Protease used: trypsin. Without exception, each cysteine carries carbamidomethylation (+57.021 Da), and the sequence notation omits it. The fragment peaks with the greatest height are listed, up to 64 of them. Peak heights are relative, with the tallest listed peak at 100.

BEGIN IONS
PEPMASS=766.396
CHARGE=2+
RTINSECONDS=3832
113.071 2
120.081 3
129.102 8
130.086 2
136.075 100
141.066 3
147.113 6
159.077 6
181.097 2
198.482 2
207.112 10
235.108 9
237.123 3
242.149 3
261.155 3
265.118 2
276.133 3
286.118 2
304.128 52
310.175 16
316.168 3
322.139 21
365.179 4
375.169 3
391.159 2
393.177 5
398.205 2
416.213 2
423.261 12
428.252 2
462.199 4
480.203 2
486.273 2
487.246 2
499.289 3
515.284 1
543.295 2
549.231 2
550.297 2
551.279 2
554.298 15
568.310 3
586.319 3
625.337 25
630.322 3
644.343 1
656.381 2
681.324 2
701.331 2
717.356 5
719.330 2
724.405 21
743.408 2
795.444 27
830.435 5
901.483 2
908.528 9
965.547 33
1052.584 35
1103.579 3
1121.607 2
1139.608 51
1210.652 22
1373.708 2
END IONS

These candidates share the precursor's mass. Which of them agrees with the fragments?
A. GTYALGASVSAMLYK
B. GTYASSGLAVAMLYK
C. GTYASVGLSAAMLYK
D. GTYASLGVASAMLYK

(B)

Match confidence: firm, 99%
Peaks accounted for:
- 136.075: Y immonium
- 304.128: b3-H2O
- 1139.608: y11
- 1052.584: y10
- 965.547: y9
- 795.444: y7
- 625.337: y5
- 1210.652: y12
- 322.139: b3
- 724.405: y6
- 310.175: y2
- 554.298: y4
- 423.261: y3
- 207.112: YA-CO internal
- 908.528: y8
- 235.108: YA internal
- 129.102: y1-H2O
- 147.113: y1
- 159.077: b2
- 393.177: b4
- 462.199: b5-H2O
- 365.179: a4
- 242.149: GLA internal
- 141.066: b2-H2O
- 237.123: TY-CO internal
- 375.169: b4-H2O
- 316.168: AML internal
- 1121.607: y11-H2O
- 1373.708: y13
- 719.330: b8-H2O
- 549.231: b6-H2O
- 130.086: y1-NH3
- 265.118: TY internal
- 480.203: b5